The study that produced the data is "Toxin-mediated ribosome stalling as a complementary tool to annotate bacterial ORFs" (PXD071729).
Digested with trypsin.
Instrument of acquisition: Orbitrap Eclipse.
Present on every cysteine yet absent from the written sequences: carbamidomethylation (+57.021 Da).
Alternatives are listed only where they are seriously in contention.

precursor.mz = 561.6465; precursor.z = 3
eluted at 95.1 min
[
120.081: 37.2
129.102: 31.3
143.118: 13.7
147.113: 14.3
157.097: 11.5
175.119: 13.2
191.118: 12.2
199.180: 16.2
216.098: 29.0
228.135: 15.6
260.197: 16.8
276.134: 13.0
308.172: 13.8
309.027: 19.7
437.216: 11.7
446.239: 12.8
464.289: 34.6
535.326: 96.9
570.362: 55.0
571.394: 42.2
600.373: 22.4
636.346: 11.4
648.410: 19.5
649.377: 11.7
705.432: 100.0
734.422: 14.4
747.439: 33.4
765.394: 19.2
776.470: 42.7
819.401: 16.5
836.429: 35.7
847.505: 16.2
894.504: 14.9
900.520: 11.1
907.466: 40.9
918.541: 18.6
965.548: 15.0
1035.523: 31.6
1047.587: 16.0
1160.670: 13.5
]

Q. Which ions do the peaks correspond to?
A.
  147.113 y1 +K
  260.197 y2 +I
  464.289 y4 +GF
  535.326 y5 +A
  648.410 y6 +I
  705.432 y7 +G
  776.470 y8 +A
  847.505 y9 +A
  918.541 y10 +A
  1047.587 y11 +E
  1160.670 y12 +L
  734.422 y15^2 +IGH
  216.098 b2 +TN
  636.346 b6
  765.394 b7 +E
  836.429 b8 +A
  907.466 b9 +A
  1035.523 b11 +AG
  129.102 y1-H2O
  819.401 b8-NH3
  228.135 internal-NI
  276.134 internal-AGF
  308.172 internal-IGH
  437.216 internal-GHLE
  120.081 Imm-F

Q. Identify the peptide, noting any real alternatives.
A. TNIGHLEAAAGIAGFIK
Posterior probability: 0.99

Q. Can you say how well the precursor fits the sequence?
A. Taking 561.6457 as the calculated m/z, the error equals +1.5 ppm.

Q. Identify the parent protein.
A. Phenolphthiocerol/phthiocerol polyketide synthase subunit B (ppsB, P9WQE5), residues 373 to 389.

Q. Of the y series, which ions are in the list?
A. y1, y2, y4, y5, y6, y7, y8, y9, y10, y11, y12 and y15.